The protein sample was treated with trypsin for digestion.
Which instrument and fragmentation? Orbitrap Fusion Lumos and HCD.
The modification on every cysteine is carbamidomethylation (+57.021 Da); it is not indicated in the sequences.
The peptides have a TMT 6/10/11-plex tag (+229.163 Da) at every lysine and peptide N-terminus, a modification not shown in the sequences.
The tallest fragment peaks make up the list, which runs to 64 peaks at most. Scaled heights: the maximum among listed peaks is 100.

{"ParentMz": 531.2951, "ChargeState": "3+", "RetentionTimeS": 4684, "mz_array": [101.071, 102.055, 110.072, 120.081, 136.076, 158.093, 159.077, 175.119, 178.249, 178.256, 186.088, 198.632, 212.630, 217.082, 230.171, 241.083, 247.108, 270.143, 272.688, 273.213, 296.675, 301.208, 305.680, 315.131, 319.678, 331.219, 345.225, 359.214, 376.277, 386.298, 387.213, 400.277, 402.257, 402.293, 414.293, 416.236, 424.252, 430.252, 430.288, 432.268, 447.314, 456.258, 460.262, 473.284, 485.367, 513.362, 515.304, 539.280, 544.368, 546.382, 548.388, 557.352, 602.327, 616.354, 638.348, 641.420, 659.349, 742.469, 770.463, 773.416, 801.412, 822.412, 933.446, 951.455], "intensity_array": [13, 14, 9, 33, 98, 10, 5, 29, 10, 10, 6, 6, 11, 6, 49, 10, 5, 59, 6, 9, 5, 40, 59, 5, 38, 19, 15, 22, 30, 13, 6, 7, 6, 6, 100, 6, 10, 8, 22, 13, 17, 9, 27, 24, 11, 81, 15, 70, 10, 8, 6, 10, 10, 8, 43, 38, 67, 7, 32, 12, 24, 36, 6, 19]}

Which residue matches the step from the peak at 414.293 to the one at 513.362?
The gap amounts to 99.069; the matching residue is valine (V) at residue mass 99.068.

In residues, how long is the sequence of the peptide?
It contains 12 residues.

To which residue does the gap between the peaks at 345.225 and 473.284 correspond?
It works out to 128.059, which fits glutamine (Q) (residue mass 128.059).

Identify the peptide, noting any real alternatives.
ALVQEYGEQGLR, confident, 99%

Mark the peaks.
imm Q 101.071
imm E 102.055
imm Y 136.076
y1-NH3 158.093
y1 175.119
int. QG 186.088
whole tag 230.171
a1 273.213
b1 301.208
int. GEQ 315.131
y3 345.225
a2 386.298
b2 414.293
y4-NH3 456.258
y4 473.284
a3 485.367
b3 513.362
y5 602.327
b4 641.420
y6 659.349
a5 742.469
b5 770.463
y7 822.412
y8-H2O 933.446
y8 951.455

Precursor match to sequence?
The calculated value is m/z 531.2929, and the resulting error is +4.1 ppm.

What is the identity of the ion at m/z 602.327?
m/z 602.327 is y5: the last 5 residues (EQGLR), charge 1+.